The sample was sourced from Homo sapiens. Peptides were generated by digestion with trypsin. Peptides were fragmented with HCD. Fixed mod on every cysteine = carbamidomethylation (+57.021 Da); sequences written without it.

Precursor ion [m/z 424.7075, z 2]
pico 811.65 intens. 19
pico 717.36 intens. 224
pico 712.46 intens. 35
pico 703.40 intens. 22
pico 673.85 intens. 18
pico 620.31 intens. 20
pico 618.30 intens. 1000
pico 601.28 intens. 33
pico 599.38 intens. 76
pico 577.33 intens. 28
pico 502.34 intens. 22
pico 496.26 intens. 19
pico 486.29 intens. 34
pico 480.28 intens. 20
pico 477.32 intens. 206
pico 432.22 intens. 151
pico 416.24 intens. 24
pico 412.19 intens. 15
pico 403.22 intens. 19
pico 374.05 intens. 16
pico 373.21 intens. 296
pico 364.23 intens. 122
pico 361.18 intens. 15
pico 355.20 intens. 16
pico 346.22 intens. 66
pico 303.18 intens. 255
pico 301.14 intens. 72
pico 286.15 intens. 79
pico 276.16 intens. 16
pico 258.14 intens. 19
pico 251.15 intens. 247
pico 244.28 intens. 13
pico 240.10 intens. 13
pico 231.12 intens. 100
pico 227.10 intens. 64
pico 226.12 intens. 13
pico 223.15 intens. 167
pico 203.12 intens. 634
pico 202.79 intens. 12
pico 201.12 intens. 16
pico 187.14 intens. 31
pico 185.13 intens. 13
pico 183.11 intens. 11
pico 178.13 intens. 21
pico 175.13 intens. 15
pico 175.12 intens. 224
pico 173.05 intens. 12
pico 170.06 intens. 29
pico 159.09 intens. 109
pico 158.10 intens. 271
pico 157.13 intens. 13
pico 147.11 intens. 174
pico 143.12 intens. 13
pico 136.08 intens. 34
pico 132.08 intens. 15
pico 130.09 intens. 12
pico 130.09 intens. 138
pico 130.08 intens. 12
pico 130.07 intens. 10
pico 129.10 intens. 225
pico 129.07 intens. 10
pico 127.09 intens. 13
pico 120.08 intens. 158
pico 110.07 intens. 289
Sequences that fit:
#1 MVWEQR (prob. 98%)
Formula: C37H57N11O10S; Calculated monoisotopic mass: 847.4011 Da; Error: -0.7 ppm; Matched intensity: 47%; Precursor neutral mass: 847.400 Da; Order not fixed by the main ion series: none
Assignments: 159.09 immonium W; 175.12 y1; 203.12 a2; 231.12 b2; 286.15 y2-NH3; 301.14 y4-NH3(2+); 303.18 y2; 432.22 y3; 601.28 y4-NH3; 618.30 y4; 717.36 y5